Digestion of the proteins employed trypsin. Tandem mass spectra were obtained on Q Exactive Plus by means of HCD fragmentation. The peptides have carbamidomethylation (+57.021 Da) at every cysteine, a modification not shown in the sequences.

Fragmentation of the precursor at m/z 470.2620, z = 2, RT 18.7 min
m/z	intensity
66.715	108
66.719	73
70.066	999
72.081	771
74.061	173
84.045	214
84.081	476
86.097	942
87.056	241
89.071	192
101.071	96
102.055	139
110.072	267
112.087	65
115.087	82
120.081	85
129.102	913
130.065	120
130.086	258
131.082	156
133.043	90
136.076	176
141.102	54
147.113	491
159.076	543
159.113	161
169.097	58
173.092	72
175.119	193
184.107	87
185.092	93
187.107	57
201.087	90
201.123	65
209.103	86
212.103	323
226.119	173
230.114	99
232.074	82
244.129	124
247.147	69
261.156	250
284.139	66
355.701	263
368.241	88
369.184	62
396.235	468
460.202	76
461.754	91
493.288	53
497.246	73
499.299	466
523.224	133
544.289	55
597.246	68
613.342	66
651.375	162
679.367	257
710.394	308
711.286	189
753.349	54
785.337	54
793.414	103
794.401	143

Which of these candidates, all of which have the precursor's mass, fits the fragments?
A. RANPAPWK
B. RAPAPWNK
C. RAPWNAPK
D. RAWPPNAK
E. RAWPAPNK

The answer is B, RAPAPWNK.

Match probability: 0.95
Labelled peaks:
ion	m/z
y1	147.113
y2	261.156
y4	544.289
b4	396.235
b5	493.288
b5^2+	247.147
b6	679.367
b7	793.414
y1-H2O	129.102
y1-NH3	130.086
y2-NH3	244.129
a4	368.241
a6	651.375
imm(P)	70.066
imm(K-NH3)	84.081
imm(N)	87.056
imm(R-NH3)	112.087